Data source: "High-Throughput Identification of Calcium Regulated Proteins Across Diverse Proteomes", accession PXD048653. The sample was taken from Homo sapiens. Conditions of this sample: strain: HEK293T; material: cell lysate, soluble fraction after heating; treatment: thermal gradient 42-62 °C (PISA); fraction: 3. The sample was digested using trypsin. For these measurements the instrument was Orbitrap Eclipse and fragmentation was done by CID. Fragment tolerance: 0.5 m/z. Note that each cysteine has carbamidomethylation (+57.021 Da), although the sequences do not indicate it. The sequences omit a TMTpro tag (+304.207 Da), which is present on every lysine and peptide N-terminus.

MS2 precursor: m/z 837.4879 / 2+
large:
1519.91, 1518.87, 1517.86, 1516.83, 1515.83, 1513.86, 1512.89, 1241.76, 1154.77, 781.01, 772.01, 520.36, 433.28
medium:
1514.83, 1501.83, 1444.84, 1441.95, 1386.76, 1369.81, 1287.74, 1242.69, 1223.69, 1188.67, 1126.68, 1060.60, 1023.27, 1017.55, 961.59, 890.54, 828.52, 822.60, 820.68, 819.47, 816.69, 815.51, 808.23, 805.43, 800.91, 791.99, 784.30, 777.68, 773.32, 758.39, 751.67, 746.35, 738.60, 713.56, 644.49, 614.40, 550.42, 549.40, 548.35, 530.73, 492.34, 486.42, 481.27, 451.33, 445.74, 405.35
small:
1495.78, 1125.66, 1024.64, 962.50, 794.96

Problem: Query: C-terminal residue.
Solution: L/I (leucine or isoleucine).

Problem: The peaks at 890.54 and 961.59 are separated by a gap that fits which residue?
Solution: Measured gap 71.05 versus residue mass 71.04: a match to alanine (A).

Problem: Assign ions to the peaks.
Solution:
405.35	a1
433.28	b1
486.42	y4
492.34	a2
520.36	b2
614.40	y5
713.56	y6
772.01	b11++
828.52	prec-H2O++
890.54	b5
961.59	b6
962.50	b6 M+1
1060.60	b7
1154.77	y10
1188.67	b8
1223.69	y11-H2O
1241.76	y11
1242.69	y11 M+1
1287.74	b9
1369.81	b10-NH3
1386.76	b10

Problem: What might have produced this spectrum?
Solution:
1) QSPCIAVQVVRI [firm, 99%]

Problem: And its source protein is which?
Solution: DNA polymerase alpha subunit B (POLA2, Q14181), residues 587 to 598.

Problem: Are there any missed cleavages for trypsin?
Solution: Cleavage did not occur after R11; the total is 1.